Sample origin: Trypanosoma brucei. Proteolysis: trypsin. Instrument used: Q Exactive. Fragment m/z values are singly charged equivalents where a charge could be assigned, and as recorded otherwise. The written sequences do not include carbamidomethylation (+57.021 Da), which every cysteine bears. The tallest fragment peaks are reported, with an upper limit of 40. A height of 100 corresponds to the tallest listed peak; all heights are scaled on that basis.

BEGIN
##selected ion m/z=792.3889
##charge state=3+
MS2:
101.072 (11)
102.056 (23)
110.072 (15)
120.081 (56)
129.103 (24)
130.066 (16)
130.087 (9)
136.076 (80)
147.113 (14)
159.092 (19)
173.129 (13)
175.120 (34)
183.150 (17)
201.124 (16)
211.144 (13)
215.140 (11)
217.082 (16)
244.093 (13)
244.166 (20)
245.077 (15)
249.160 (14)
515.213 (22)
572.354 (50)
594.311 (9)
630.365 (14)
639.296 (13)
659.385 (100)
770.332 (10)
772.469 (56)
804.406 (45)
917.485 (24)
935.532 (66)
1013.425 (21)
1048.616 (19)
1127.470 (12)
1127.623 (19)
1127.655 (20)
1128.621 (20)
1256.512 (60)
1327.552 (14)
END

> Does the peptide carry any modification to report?
No modifications to list.

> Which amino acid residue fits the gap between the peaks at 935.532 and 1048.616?
Between the peaks lies a gap of 113.084, matching leucine or isoleucine (L/I), for which the residue mass is 113.084.

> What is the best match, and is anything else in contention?
LPDPSEMDQNEALYISGILNR (confident)

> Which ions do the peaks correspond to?
175.120 y(1), 572.354 y(5), 659.385 y(6), 772.469 y(7), 935.532 y(8), 1048.616 y(9), 211.144 b(2), 639.296 b(6), 1013.425 b(9), 1127.470 b(10), 1256.512 b(11), 1327.552 b(12), 183.150 a(2), 173.129 int IS-CO, 201.124 int IS, 217.082 int SE, 244.093 int DQ, 101.072 Q immonium, 102.056 E immonium, 136.076 Y immonium

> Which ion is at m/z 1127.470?
The peak at m/z 1127.470 is b(10): the first 10 residues (LPDPSEMDQN), charge 1+.

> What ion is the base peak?
m/z 659.385 corresponds to y(6), i.e. the last 6 residues (SGILNR), charge 1+.

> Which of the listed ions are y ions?
y1, y5, y6, y7, y8 and y9.

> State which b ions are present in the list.
b2, b6, b9, b10, b11 and b12.